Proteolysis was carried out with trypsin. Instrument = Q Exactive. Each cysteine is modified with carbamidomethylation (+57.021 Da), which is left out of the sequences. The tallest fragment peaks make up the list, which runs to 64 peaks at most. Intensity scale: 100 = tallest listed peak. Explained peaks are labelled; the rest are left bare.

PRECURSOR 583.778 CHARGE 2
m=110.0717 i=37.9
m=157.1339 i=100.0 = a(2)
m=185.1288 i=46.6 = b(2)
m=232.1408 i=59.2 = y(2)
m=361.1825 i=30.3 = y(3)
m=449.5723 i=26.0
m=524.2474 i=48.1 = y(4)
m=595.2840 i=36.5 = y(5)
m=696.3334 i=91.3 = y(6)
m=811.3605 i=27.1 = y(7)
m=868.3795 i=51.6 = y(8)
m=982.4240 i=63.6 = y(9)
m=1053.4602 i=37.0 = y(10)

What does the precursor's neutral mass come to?
Take the m/z, subtract 1.00728, multiply what remains by 2, and you get 1165.541 Da.

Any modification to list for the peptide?
The answer is no.

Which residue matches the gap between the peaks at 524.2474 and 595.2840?
Taking the difference yields 71.0366, in agreement with alanine (A), residue mass 71.0371.

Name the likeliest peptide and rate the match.
LANGDTAYEGR
Assignment confidence: very strong, 99%

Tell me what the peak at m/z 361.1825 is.
The ion at m/z 361.1825 is y(3), corresponding to the last 3 residues (EGR), charge 1+.

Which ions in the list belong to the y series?
y2, y3, y4, y5, y6, y7, y8, y9 and y10.

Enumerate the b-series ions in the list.
b2.